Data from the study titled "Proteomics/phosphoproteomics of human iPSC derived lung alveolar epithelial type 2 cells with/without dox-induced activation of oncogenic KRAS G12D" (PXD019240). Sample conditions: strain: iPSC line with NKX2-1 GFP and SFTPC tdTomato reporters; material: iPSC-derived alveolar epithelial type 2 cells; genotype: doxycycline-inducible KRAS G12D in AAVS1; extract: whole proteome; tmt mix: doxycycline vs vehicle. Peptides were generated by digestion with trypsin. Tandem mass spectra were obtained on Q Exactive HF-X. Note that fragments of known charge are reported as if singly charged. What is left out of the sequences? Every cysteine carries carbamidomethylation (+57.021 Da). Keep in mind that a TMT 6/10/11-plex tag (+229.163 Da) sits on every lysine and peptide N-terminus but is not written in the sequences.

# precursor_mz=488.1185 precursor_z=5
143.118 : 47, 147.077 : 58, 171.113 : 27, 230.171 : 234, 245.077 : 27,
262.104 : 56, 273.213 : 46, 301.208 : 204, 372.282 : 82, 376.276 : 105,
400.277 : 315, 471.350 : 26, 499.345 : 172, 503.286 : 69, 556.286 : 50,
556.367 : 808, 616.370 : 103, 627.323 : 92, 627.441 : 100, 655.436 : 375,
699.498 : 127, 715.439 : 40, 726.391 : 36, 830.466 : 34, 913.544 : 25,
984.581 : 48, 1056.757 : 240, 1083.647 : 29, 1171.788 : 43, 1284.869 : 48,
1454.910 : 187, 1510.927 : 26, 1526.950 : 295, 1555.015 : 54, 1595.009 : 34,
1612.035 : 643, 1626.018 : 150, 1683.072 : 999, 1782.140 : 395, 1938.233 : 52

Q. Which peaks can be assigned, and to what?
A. 376.276 y1 +K | 699.498 y4 +PIL | 1056.757 y5 +K | 1171.788 y6 +D | 1284.869 y7 +I | 1555.015 y10 +GGR | 1612.035 y11 +G | 1683.072 y12 +A | 1782.140 y13 +V | 1938.233 y15 +GV | 301.208 b1 +A | 400.277 b2 +V | 499.345 b3 +V | 556.367 b4 +G | 655.436 b5 +V | 1595.009 y11-NH3 | 273.213 a1 | 372.282 a2 | 471.350 a3 | 627.441 a5 | 143.118 internal VA-CO | 171.113 internal VA | 230.171 intact tag

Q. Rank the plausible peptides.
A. AVVGVVAGGGRIDKPILK
Assignment confidence: 99%
Next best: none in contention

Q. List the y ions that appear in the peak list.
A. y1, y4, y5, y6, y7, y10, y11, y12, y13 and y15.

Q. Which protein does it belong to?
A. Large ribosomal subunit protein uL2 (RPL8, P62917), residues 164 to 181.

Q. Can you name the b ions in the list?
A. b1, b2, b3, b4 and b5.